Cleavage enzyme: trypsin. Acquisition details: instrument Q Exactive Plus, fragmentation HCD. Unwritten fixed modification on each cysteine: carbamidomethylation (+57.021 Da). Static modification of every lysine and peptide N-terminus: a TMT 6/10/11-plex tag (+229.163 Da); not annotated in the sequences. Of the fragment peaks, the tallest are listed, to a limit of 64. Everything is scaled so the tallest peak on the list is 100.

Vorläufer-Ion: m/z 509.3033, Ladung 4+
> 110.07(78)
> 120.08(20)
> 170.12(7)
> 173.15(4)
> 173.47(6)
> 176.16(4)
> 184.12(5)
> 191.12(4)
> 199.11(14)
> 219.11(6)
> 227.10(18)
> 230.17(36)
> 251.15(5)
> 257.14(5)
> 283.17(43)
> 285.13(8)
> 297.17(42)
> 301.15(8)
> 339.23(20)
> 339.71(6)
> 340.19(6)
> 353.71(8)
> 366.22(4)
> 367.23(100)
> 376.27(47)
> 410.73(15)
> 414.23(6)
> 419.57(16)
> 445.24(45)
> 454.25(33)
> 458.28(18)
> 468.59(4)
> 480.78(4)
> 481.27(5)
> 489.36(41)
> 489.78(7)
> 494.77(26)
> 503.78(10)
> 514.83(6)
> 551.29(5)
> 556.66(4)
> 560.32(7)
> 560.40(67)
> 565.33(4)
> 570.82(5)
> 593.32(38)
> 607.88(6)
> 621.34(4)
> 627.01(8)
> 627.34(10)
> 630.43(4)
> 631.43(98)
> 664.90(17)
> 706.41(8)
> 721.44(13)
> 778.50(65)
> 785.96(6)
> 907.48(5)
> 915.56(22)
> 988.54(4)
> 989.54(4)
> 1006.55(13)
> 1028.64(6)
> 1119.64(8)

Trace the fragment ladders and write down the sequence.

The 4+ precursor at m/z 509.3033 corresponds to a neutral mass of 2033.184 Da.

y series read C-terminus first; origin at water plus a proton (19.018):
y1 376.27: +357.25 = K(+229.16)
y2 489.36: +113.09 = L/I
y3 560.40: +71.04 = A
y4 631.43: +71.03 = A
y5 778.50: +147.07 = F
y6 915.56: +137.06 = H
y7 1028.64: +113.08 = L/I
Remainder from the last y ion to MH+: 1005.55 = an unread stretch

b series, reading in from the N-terminus, initial value a proton (1.007):
b1 367.23: +366.22 = H with the terminal +229.16
b3 593.32: +226.09 = tentatively E + P, order unknown
b4 706.41: +113.09 = L/I
b6 907.48: +201.07 = tentatively N + S, order unknown
b7 1006.55: +99.07 = V
b8 1119.64: +113.09 = L/I

Putting the steps together: H<226.09>L<201.07>VLHFAALK. This is not a full sequence. L = Leu or Ile.

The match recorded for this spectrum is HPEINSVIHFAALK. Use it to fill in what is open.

226.09 = PE (calculated 226.095)
201.07 = NS (calculated 201.075)
Total: 2033.183 Da calculated, 2033.184 Da from the precursor.

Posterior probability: 99%
Interpreted peaks: 110.07 is imm. H, 120.08 is imm. F, 184.12 is b1^2, 191.12 is internal-FA-CO, 199.11 is internal-PE-CO, 219.11 is internal-FA, 227.10 is internal-PE, 230.17 is cleaved tag, 251.15 is internal-IH, 257.14 is internal-HF-CO, 285.13 is internal-HF, 297.17 is b3^2, 301.15 is internal-NSV, 339.23 is a1, 340.19 is internal-PEI, 353.71 is b4^2, 367.23 is b1, 376.27 is y1, 410.73 is b5^2, 414.23 is internal-INSV, 419.57 is b9^3, 445.24 is b6-H2O^2, 454.25 is b6^2, 458.28 is y6^2, 468.59 is b10^3, 489.36 is y2, 494.77 is b7-H2O^2, 503.78 is b7^2, 514.83 is y7^2, 556.66 is y13^3, 560.32 is b8^2, 560.40 is y3, 565.33 is a3, 593.32 is b3, 607.88 is y9^2, 631.43 is y4, 664.90 is y10^2, 706.41 is b4, 721.44 is y11^2, 778.50 is y5, 785.96 is y12^2, 907.48 is b6, 915.56 is y6, 988.54 is b7-H2O, 989.54 is b7-H2O iso1, 1006.55 is b7, 1028.64 is y7, 1119.64 is b8